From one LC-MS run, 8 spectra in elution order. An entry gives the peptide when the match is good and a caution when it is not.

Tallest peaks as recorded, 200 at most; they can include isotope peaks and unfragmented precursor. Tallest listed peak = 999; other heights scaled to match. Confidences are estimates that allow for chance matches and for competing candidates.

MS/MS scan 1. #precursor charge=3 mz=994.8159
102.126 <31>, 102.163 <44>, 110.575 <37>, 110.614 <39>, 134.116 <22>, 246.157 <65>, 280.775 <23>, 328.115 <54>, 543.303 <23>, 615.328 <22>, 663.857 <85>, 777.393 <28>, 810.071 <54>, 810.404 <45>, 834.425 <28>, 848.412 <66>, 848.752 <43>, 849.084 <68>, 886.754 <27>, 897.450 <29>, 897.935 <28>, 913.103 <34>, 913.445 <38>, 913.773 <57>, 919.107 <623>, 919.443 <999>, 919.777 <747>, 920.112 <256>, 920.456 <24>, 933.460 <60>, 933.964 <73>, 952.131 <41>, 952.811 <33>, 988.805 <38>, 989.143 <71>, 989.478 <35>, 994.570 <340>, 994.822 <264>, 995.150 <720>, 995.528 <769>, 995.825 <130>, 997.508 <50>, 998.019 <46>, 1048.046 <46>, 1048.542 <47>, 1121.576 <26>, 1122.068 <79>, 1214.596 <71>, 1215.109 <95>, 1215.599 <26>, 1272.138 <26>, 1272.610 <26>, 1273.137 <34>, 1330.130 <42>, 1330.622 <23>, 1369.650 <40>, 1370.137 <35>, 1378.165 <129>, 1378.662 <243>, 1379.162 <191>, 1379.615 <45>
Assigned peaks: 246.16 -> y2; 328.12 -> internal-PDD; 897.45 -> y9; 897.94 -> y17²⁺; 919.11 -> y26³⁺; 919.44 -> y26³⁺ iso1; 919.78 -> y26³⁺ iso2; 920.11 -> y26³⁺ iso3; 933.46 -> y18²⁺; 933.96 -> y18²⁺ iso1; 952.13 -> y27³⁺; 988.81 -> precursor-H2O³⁺; 989.14 -> precursor-H2O³⁺ iso1; 989.48 -> precursor-H2O³⁺ iso2; 994.82 -> precursor³⁺; 995.15 -> precursor³⁺ iso1; 997.51 -> y19²⁺; 998.02 -> y19²⁺ iso1; 1048.05 -> y20²⁺; 1048.54 -> y20²⁺ iso1; 1121.58 -> y21²⁺; 1214.60 -> y23²⁺; 1272.14 -> y24²⁺; 1369.65 -> y26-NH3²⁺; 1378.17 -> y26²⁺; 1378.66 -> y26²⁺ iso1; 1379.16 -> y26²⁺ iso2
Call: AGVPDDGEFTKAQNAPTRTEPAGEPAEAR
Certainty: 0.90
Alternative assignments: nothing close
Modified residues: none
Elemental formula: C125H196N38O47
Backbone bonds with an ion: 11 of 28
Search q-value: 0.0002
Precursor neutral mass: 2981.426 Da
Order not shown by the fragments: A1-G2, P4-D5, G7-E8, Q13-E20, P21-E27, A28-R29

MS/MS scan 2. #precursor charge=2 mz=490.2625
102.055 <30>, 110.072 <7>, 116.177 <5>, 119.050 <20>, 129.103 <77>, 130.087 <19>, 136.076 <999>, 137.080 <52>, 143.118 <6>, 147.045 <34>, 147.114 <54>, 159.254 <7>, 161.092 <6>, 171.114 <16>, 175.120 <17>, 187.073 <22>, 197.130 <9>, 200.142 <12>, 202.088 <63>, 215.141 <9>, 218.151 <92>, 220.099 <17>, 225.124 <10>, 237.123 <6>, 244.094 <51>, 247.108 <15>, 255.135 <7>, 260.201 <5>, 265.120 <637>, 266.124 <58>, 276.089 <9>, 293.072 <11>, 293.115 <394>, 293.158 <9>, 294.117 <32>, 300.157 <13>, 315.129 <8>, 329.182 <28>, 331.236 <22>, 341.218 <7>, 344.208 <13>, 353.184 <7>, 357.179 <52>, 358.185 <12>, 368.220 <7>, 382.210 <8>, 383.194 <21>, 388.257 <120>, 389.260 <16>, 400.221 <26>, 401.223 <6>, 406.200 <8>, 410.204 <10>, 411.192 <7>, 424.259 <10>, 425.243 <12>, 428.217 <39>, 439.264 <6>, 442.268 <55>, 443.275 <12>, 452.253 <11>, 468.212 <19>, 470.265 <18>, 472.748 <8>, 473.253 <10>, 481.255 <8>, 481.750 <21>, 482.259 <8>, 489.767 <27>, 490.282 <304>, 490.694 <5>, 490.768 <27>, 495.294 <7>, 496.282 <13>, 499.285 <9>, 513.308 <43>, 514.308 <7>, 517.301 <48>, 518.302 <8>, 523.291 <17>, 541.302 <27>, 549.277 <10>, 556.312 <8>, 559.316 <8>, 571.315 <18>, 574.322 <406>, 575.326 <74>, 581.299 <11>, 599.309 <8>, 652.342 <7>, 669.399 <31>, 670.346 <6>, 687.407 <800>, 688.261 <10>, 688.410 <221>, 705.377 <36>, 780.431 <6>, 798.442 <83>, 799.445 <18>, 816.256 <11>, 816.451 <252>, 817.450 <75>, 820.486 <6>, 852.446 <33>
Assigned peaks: 102.06 -> imm. E; 129.10 -> y1-H2O; 130.09 -> y1-NH3; 136.08 -> imm. Y; 137.08 -> imm. Y iso1; 143.12 -> internal-LG-CO; 147.11 -> y1; 171.11 -> internal-LG; 187.07 -> internal-GE; 200.14 -> y2-H2O; 218.15 -> y2; 244.09 -> internal-GEG; 265.12 -> a2; 266.12 -> a2 iso1; 293.12 -> b2; 294.12 -> b2 iso1; 300.16 -> internal-ELG; 331.24 -> y3; 344.21 -> y7²⁺; 357.18 -> internal-LGEG; 358.19 -> internal-LGEG iso1; 388.26 -> y4; 389.26 -> y4 iso1; 406.20 -> b3; 481.26 -> precursor-H2O²⁺; 481.75 -> precursor-NH3²⁺; 499.29 -> y5-H2O; 517.30 -> y5; 518.30 -> y5 iso1; 556.31 -> y6-H2O; 574.32 -> y6; 575.33 -> y6 iso1; 669.40 -> y7-H2O; 687.41 -> y7; 688.41 -> y7 iso1; 798.44 -> y8-H2O; 799.45 -> y8-H2O iso1; 816.45 -> y8; 817.45 -> y8 iso1
Call: YELGEGLAK
Certainty: 0.99
Alternative assignments: nothing close
Modified residues: none
Elemental formula: C44H70N10O15
Backbone bonds with an ion: 8 of 8
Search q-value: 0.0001
Precursor neutral mass: 978.510 Da
Order not shown by the fragments: none

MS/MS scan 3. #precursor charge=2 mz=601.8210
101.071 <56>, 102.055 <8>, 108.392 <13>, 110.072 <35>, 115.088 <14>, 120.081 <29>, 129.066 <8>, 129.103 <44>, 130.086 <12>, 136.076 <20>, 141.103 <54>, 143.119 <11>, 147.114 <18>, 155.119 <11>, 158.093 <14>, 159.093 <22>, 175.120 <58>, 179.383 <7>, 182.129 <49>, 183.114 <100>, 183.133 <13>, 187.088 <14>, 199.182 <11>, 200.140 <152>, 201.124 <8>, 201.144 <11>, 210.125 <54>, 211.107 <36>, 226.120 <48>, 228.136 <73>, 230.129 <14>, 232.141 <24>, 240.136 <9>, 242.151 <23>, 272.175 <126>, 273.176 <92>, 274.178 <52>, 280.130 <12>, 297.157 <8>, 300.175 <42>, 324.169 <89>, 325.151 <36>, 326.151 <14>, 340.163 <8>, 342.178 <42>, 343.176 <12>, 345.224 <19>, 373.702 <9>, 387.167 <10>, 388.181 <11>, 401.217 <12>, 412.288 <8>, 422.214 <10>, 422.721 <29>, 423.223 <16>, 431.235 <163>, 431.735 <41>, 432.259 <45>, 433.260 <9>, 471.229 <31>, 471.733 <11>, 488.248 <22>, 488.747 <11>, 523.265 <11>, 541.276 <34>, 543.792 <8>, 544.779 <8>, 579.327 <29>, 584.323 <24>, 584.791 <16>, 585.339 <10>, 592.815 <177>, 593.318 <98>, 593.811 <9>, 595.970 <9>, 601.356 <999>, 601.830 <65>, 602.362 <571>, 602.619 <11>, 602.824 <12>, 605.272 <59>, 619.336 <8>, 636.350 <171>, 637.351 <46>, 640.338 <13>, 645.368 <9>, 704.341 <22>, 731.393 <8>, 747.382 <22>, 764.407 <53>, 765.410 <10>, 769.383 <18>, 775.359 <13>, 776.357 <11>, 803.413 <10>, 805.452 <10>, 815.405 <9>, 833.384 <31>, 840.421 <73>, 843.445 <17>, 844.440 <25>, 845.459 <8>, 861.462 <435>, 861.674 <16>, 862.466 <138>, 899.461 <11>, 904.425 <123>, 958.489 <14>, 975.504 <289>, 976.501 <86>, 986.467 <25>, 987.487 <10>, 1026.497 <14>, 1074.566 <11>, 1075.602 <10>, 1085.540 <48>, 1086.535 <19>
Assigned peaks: 101.07 -> a1; 120.08 -> imm. F; 158.09 -> y1-NH3; 175.12 -> y1; 183.11 -> internal-SL-H2O; 200.14 -> a2; 201.12 -> internal-SL; 201.14 -> a2 iso1; 210.13 -> b2-H2O; 211.11 -> b2-NH3; 226.12 -> internal-PQ; 228.14 -> b2; 232.14 -> y2; 324.17 -> b3-H2O; 325.15 -> b3-NH3; 326.15 -> b3-NH3 iso1; 340.16 -> internal-NPQ; 342.18 -> b3; 345.22 -> y3; 373.70 -> y7-H2O²⁺; 422.72 -> y8-NH3²⁺; 423.22 -> y8-NH3²⁺ iso1; 431.24 -> y8²⁺; 431.74 -> y8²⁺ iso1; 432.26 -> y4; 433.26 -> y4 iso1; 579.33 -> y5; 592.82 -> precursor-H2O²⁺; 593.32 -> precursor-H2O²⁺ iso1; 636.35 -> y6; 637.35 -> y6 iso1; 747.38 -> y7-NH3; 764.41 -> y7; 765.41 -> y7 iso1; 843.45 -> y8-H2O; 844.44 -> y8-NH3; 861.46 -> y8; 862.47 -> y8 iso1; 975.50 -> y9; 976.50 -> y9 iso1; 1074.57 -> y10
Call: QVNPQGFSLGR
Certainty: 0.99
Alternative assignments: nothing close
Modified residues: none
Elemental formula: C52H83N17O16
Backbone bonds with an ion: 10 of 10
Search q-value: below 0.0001
Precursor neutral mass: 1201.627 Da
Order not shown by the fragments: none
Looks chimeric with: IWAEVPM[Oxidation]GER (2+, m/z 602.30): 605.27 -> y5; 704.34 -> y6; 833.38 -> y7; 904.43 -> y8

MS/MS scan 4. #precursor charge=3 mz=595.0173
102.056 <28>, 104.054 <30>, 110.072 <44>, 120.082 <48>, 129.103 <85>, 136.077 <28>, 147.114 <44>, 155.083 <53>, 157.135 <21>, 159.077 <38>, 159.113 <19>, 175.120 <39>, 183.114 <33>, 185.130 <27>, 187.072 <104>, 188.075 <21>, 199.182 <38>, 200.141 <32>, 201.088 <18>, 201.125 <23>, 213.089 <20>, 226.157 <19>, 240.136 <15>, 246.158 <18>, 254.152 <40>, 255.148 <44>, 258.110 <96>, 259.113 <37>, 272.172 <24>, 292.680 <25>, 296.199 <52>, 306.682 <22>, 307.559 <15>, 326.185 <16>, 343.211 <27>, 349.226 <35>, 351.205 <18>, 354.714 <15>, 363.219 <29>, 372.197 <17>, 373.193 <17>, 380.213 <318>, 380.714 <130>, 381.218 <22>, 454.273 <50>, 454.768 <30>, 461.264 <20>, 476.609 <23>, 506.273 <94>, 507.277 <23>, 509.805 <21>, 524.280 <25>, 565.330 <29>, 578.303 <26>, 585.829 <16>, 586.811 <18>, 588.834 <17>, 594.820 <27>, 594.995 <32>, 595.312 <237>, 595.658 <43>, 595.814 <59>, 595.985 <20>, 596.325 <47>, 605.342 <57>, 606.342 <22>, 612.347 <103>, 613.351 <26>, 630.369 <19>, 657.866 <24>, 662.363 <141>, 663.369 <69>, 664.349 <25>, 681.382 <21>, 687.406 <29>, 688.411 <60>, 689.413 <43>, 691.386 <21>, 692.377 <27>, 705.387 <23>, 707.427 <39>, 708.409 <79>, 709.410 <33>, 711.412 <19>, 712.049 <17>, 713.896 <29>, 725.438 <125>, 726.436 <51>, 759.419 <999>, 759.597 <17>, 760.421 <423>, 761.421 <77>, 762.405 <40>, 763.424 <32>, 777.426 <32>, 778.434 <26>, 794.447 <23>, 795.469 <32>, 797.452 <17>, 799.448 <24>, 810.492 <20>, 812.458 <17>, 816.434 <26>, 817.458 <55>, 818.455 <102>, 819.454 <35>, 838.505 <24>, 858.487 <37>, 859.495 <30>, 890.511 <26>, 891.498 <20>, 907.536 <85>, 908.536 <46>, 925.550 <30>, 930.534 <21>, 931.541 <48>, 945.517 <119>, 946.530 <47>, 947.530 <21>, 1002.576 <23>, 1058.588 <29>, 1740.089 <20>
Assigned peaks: 136.08 -> imm. Y; 155.08 -> internal-PG; 157.14 -> internal-LA-CO; 175.12 -> y1; 183.11 -> internal-IS-H2O; 185.13 -> internal-LA; 201.13 -> internal-IS; 240.14 -> b2-NH3; 254.15 -> internal-VPG; 255.15 -> y2-NH3; 272.17 -> y2; 306.68 -> b6²⁺; 326.19 -> y3-NH3; 343.21 -> y3; 363.22 -> b7²⁺; 380.21 -> y7²⁺; 380.71 -> y7²⁺ iso1; 381.22 -> y7²⁺ iso2; 454.27 -> b9-H2O²⁺; 454.77 -> b9-NH3²⁺; 506.27 -> y4; 507.28 -> y4 iso1; 524.28 -> b5-NH3; 605.34 -> y5; 606.34 -> y5 iso1; 612.35 -> b6; 613.35 -> b6 iso1; 630.37 -> b13-H2O²⁺; 662.36 -> y6; 663.37 -> y6 iso1; 707.43 -> b7-H2O; 708.41 -> b7-NH3; 709.41 -> b7-NH3 iso1; 725.44 -> b7; 726.44 -> b7 iso1; 759.42 -> y7; 760.42 -> y7 iso1; 761.42 -> y7 iso2; 838.51 -> b8; 858.49 -> y8; 859.50 -> y8 iso1; 907.54 -> b9-H2O; 908.54 -> b9-H2O iso1; 925.55 -> b9; 945.52 -> y9; 1058.59 -> y10
Call: QKGNLALISVPGVYAPR
Certainty: 0.99
Alternative assignments: nothing close
Modified residues: none
Elemental formula: C81H135N23O22
Backbone bonds with an ion: 11 of 16
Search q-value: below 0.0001
Precursor neutral mass: 1782.030 Da
Order not shown by the fragments: Q1-A6

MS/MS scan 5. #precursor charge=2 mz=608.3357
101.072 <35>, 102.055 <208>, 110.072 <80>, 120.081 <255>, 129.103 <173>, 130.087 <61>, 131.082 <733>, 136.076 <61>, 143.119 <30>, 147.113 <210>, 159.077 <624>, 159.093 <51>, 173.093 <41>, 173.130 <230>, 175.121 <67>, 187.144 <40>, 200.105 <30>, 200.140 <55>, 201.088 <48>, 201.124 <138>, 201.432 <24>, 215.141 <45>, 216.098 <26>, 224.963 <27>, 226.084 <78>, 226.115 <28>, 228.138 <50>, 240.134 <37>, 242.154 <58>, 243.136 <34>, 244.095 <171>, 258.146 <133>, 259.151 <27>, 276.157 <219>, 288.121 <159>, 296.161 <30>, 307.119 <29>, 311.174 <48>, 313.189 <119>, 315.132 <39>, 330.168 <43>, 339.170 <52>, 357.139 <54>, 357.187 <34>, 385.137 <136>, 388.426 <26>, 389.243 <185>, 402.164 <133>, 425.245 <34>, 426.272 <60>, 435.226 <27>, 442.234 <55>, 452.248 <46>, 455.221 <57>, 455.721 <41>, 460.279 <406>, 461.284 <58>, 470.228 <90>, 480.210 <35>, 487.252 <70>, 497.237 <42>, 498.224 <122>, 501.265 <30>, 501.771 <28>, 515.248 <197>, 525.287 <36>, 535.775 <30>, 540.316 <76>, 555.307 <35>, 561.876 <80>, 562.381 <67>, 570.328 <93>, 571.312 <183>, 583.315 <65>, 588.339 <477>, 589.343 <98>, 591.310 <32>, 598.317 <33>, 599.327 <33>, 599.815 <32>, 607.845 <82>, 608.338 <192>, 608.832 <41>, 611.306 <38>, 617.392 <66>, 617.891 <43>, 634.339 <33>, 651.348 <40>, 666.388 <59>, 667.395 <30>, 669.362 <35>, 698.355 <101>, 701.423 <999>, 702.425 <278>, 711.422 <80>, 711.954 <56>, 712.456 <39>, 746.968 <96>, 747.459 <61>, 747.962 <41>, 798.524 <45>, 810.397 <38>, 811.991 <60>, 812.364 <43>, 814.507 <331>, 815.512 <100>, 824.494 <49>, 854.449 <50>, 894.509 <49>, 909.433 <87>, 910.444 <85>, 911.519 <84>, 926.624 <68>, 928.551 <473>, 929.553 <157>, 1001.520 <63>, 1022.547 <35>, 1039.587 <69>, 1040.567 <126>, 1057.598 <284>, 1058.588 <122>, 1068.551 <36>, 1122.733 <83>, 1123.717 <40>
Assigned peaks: 101.07 -> imm. Q; 102.06 -> imm. E; 129.10 -> y1-H2O; 130.09 -> y1-NH3; 131.08 -> a2; 147.11 -> y1; 159.08 -> b2; 173.09 -> internal-AE-CO; 200.11 -> internal-QA; 201.09 -> internal-AE; 215.14 -> internal-IE-CO; 216.10 -> internal-EN-CO; 226.08 -> internal-EN-H2O; 242.15 -> internal-LQ; 243.14 -> internal-IE; 244.10 -> internal-EN; 258.15 -> y2-H2O; 259.15 -> y2-H2O iso1; 276.16 -> y2; 288.12 -> b3; 313.19 -> internal-LQA; 315.13 -> internal-AEN; 385.14 -> b4-NH3; 389.24 -> y3; 402.16 -> b4; 426.27 -> internal-LLQA; 442.23 -> internal-QAIE; 460.28 -> y4; 461.28 -> y4 iso1; 487.25 -> a5; 497.24 -> b5-H2O; 498.22 -> b5-NH3; 515.25 -> b5; 570.33 -> y5-H2O; 571.31 -> y5-NH3; 588.34 -> y5; 589.34 -> y5 iso1; 608.34 -> precursor²⁺; 611.31 -> b6-NH3; 701.42 -> y6; 702.43 -> y6 iso1; 810.40 -> b8-NH3; 814.51 -> y7; 815.51 -> y7 iso1; 911.52 -> y8-NH3; 928.55 -> y8; 929.55 -> y8 iso1; 1039.59 -> y9-H2O; 1040.57 -> y9-NH3; 1057.60 -> y9
Call: SAENLLQAIEK
Certainty: 0.99
Alternative assignments: nothing close
Modified residues: none
Elemental formula: C52H90N14O19
Backbone bonds with an ion: 9 of 10
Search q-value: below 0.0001
Precursor neutral mass: 1214.657 Da
Order not shown by the fragments: S1-A2

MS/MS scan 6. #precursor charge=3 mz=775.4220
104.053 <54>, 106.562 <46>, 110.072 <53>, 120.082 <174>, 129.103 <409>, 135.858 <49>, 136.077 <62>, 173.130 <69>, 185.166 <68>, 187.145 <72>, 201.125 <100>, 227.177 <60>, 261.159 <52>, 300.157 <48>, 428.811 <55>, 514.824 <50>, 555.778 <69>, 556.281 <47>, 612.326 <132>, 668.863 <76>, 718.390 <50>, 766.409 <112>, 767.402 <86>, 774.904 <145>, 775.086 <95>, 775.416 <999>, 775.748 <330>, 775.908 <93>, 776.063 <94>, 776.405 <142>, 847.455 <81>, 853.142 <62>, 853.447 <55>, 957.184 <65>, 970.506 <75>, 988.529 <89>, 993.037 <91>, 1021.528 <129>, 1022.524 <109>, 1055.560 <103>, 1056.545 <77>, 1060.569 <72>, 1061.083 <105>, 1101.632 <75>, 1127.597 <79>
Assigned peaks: 110.07 -> imm. H; 129.10 -> y1-H2O; 261.16 -> y2; 300.16 -> internal-EIG; 555.78 -> b11²⁺; 556.28 -> b11²⁺ iso1; 612.33 -> b12²⁺; 668.86 -> b13²⁺; 847.46 -> b16²⁺; 970.51 -> y9-H2O; 988.53 -> y9; 1101.63 -> y10
Call: SKGLSGKDAEHILDEIGITVNK
Certainty: 0.60
Alternative assignments: nothing close
Precursor neutral mass: 2323.244 Da

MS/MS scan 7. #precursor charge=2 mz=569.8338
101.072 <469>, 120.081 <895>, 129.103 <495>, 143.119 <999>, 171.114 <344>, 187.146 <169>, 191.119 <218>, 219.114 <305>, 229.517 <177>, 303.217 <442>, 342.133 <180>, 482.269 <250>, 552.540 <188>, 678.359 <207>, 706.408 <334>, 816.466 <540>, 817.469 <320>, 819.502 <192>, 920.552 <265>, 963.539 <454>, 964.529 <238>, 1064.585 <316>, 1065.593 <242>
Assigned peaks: 120.08 -> imm. F; 129.10 -> y1-H2O; 191.12 -> a2; 219.11 -> b2; 706.41 -> y6; 819.50 -> y7; 920.55 -> y8
Call: FATLADILFK
Certainty: 0.90
Alternative assignments: nothing close
Modified residues: none
Elemental formula: C56H87N11O14
Backbone bonds with an ion: 3 of 9
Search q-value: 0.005
Precursor neutral mass: 1137.653 Da
Order not shown by the fragments: F1-A2, A5-K10

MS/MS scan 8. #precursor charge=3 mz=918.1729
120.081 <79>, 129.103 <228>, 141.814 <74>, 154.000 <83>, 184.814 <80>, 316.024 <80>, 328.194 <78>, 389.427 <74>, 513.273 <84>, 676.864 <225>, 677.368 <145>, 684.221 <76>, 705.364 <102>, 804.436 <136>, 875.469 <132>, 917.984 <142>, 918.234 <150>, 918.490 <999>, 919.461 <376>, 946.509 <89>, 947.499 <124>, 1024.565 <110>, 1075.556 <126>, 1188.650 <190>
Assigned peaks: 129.10 -> y1-H2O; 676.86 -> b14²⁺; 677.37 -> b14²⁺ iso1; 705.36 -> y6; 804.44 -> y7; 875.47 -> y8; 946.51 -> y9; 1024.57 -> b10; 1075.56 -> y10; 1188.65 -> y11
Call: LKPSVALEDAAAADLVIEAAVENMAIK
Certainty: 0.90
Alternative assignments: nothing close
Modified residues: none
Elemental formula: C121H206N30O40S
Backbone bonds with an ion: 8 of 26
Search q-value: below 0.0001
Precursor neutral mass: 2751.497 Da
Order not shown by the fragments: L1-A10, A11-D14, L15-V16, E22-K27

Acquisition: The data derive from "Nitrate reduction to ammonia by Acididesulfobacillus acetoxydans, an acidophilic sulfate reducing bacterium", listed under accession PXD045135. Species sampled: Acididesulfobacillus acetoxydans. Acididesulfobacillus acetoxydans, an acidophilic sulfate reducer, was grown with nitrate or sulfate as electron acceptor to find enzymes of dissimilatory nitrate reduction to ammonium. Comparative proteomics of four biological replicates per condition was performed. Sample details: strain: DSM 29876; material: cells; medium: anoxic basal medium with glycerol and yeast extract; time: mid-exponential phase; treatment: nitrate as electron acceptor (20 mM nitrate). Digested with trypsin. Instrument: Orbitrap Exploris 480 (fragmentation by HCD).